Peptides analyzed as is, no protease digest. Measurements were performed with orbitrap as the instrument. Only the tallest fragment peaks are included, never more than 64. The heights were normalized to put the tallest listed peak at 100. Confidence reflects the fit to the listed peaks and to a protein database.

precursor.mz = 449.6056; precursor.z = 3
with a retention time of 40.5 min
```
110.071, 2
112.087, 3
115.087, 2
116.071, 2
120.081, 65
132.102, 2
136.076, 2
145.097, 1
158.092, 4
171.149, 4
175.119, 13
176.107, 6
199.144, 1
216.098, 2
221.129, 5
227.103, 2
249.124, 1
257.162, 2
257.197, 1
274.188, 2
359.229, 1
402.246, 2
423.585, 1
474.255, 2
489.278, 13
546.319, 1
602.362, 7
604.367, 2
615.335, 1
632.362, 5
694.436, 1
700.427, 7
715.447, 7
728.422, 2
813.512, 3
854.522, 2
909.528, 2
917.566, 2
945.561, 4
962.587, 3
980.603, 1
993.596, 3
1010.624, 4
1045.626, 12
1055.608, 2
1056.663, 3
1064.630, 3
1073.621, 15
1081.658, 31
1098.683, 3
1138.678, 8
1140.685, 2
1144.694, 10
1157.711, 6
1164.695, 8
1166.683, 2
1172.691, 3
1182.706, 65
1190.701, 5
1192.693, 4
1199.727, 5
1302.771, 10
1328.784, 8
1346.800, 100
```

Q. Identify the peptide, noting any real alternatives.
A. FTARRLLSQVR, 99%

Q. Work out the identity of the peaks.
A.
- imm(R-NH3), 112.087
- imm(F), 120.081
- y1-NH3, 158.092
- y1, 175.119
- int SQ, 216.098
- a2, 221.129
- b2, 249.124
- y2-NH3, 257.162
- y2, 274.188
- y3, 402.246
- y4, 489.278
- y5, 602.362
- a5, 604.367
- b5-NH3, 615.335
- b5, 632.362
- y6, 715.447
- b6-NH3, 728.422
- y7-NH3, 854.522
- a8, 917.566
- b8, 945.561
- y8-NH3, 1010.624
- a9, 1045.626
- b9-H2O, 1055.608
- b9, 1073.621
- y9-NH3, 1081.658
- y9, 1098.683
- a10, 1144.694
- b10, 1172.691
- y10-NH3, 1182.706
- y10, 1199.727
- parent, 1346.800